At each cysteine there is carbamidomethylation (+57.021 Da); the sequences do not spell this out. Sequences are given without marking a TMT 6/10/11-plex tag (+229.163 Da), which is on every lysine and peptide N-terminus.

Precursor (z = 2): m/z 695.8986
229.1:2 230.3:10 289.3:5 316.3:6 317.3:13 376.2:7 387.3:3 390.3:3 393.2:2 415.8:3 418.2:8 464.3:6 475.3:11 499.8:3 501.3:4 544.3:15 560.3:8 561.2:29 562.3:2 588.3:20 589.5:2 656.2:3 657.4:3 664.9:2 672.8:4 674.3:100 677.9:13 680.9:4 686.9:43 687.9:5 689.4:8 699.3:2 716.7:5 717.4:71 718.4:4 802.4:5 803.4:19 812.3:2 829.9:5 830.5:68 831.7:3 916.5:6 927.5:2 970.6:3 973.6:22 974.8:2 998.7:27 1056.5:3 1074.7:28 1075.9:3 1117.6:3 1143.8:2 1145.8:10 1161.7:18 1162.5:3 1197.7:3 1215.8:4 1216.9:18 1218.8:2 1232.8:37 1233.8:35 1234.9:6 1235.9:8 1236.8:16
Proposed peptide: STGLELPAFAR [99%]
PTMs: only the fixed ones
Elemental formula: C60[13C]4H104N15[15N]O18
Precursor mass error: +0.5 ppm
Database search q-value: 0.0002
Protein: S1/P1 Nuclease (PAPYR_6817, A0ABQ8UEG6)
Measured neutral mass: 1389.783 Da
Explained peaks:
229.1 2 y(2)-NH3
230.3 10 ?
289.3 5 a(1)
316.3 6 ?
317.3 13 b(1)
376.2 7 y(3)-NH3
387.3 3 ?
390.3 3 a(2)
393.2 2 y(3)
415.8 3 ?
418.2 8 b(2)
464.3 6 y(4)
475.3 11 b(3)
499.8 3 ?
501.3 4 ?
544.3 15 y(5)-NH3
560.3 8 a(4)
561.2 29 y(5)
562.3 2 y(5) isotope
588.3 20 b(4)
589.5 2 b(4) isotope
656.2 3 ?
657.4 3 ?
664.9 2 ?
672.8 4 ?
674.3 100 y(6)
677.9 13 ?
680.9 4 ?
686.9 43 precursor-H2O^2+
687.9 5 ?
689.4 8 a(5)
699.3 2 ?
716.7 5 ?
717.4 71 b(5)
718.4 4 b(5) isotope
802.4 5 ?
803.4 19 y(7)
812.3 2 ?
829.9 5 ?
830.5 68 b(6)
831.7 3 b(6) isotope
916.5 6 y(8)
927.5 2 b(7)
970.6 3 a(8)
973.6 22 y(9)
974.8 2 ?
998.7 27 b(8)
1056.5 3 y(10)-H2O
1074.7 28 y(10)
1075.9 3 ?
1117.6 3 a(9)
1143.8 2 ?
1145.8 10 b(9)
1161.7 18 ?
1162.5 3 ?
1197.7 3 ?
1215.8 4 ?
1216.9 18 b(10)
1218.8 2 ?
1232.8 37 ?
1233.8 35 ?
1234.9 6 ?
1235.9 8 ?
1236.8 16 ?

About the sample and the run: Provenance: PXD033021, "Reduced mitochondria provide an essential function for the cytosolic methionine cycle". Species of origin: Paratrimastix pyriformis. The digesting enzyme was trypsin. Fragment spectra were generated by CID and measured on Orbitrap Fusion. Fragment m/z values are accurate only to about 0.5.